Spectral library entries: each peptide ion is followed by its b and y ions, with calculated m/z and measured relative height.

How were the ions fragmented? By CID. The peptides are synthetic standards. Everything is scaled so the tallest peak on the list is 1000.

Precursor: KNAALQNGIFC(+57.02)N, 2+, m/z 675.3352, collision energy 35
243.145|23 [b2]
293.091|279 [y2]
314.182|32 [b3]
385.219|93 [b4]
399.217|76 [b8(2+)]
440.160|528 [y3]
455.759|22 [b9(2+)]
498.303|382 [b5]
529.293|35 [b10(2+)]
553.244|62 [y4]
609.308|481 [b11(2+)]
610.265|156 [y5]
626.362|279 [b6]
724.308|268 [y6]
740.405|153 [b7]
797.426|56 [b8]
852.367|366 [y7]
910.510|1000 [b9]
965.451|192 [y8]
1036.488|76 [y9]
1057.579|550 [b10]
1107.525|44 [y10]
1217.609|51 [b11]
1221.568|13 [y11]

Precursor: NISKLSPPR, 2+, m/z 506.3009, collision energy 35
175.119|34 [y1]
222.134|1 [b4(2+)]
228.134|258 [b2]
272.172|21 [y2]
285.174|6 [y5(2+)]
315.166|106 [b3]
322.192|1 [b6(2+)]
349.221|70 [y6(2+)]
369.224|477 [y3]
370.719|79 [b7(2+)]
392.737|659 [y7(2+)]
419.245|5 [b8(2+)]
443.261|81 [b4]
449.279|120 [y8(2+)]
456.257|788 [y4]
556.345|208 [b5]
569.341|936 [y5]
643.377|226 [b6]
697.436|266 [y6]
740.430|9 [b7]
784.468|1000 [y7]
837.483|13 [b8]
897.552|3 [y8]

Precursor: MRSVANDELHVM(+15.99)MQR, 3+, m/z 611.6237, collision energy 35
175.119|28 [y1]
188.094|7 [b3(2+)]
273.147|18 [b5(2+)]
288.149|38 [b2]
291.130|11 [y4(2+)]
303.178|52 [y2]
330.168|21 [b6(2+)]
340.665|42 [y5(2+)]
375.181|29 [b3]
387.682|53 [b7(2+)]
409.194|466 [y6(2+)]
434.218|256 [y3]
452.203|51 [b8(2+)]
465.736|753 [y7(2+)]
474.249|72 [b4]
508.745|61 [b9(2+)]
530.257|278 [y8(2+)]
545.286|103 [b5]
577.275|1000 [b10(2+)]
581.253|561 [y4]
587.771|77 [y9(2+)]
626.809|375 [b11(2+)]
644.792|27 [y10(2+)]
659.329|74 [b6]
680.311|652 [y11(2+)]
680.322|652 [y5]
700.326|248 [b12(2+)]
729.845|57 [y12(2+)]
765.847|166 [b13(2+)]
773.361|182 [y13(2+)]
774.356|555 [b7]
817.381|401 [y6]
829.876|150 [b14(2+)]
851.412|41 [y14(2+)]
903.399|671 [b8]
930.465|79 [y7]
1016.483|556 [b9]
1059.507|17 [y8]
1153.542|16 [b10]
1252.610|9 [b11]
1399.646|6 [b12]